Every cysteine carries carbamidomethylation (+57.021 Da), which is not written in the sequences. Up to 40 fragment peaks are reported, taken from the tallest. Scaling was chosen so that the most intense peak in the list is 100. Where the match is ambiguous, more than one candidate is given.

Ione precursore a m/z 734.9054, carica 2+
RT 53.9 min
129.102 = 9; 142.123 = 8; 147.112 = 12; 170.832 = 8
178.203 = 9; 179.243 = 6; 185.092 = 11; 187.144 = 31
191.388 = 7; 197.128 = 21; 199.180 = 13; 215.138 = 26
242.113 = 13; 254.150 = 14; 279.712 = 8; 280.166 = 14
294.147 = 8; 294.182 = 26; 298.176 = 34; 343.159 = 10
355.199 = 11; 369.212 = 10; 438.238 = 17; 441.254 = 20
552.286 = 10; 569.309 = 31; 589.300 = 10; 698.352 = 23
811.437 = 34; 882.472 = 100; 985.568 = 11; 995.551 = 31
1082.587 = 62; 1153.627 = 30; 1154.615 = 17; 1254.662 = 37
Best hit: LTTASIALEQFFK (99%)
Mods: none
Elemental formula: C69H109N15O20
Intensity explained: 74%
Bond coverage: 11 of 12
Source protein: Superkiller protein 3 (SKI3, P17883)
Organism: Saccharomyces cerevisiae
Measured neutral mass: 1467.796 Da
Interpreted peaks: 129.102 [y_1-H2O], 147.112 [y_1], 187.144 [a_2], 197.128 [b_2-H2O], 215.138 [b_2], 294.182 [y_2], 298.176 [b_3-H2O], 369.212 [b_4-H2O], 441.254 [y_3], 552.286 [y_4-NH3], 569.309 [y_4], 698.352 [y_5], 811.437 [y_6], 882.472 [y_7], 995.551 [y_8], 1082.587 [y_9], 1153.627 [y_10], 1254.662 [y_11]

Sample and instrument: The sample material stems from Saccharomyces cerevisiae. Sample details: method: Orbitrap Fusion Lumos, C-terminal FLAG tag dataset. Peptides were generated by digestion with trypsin.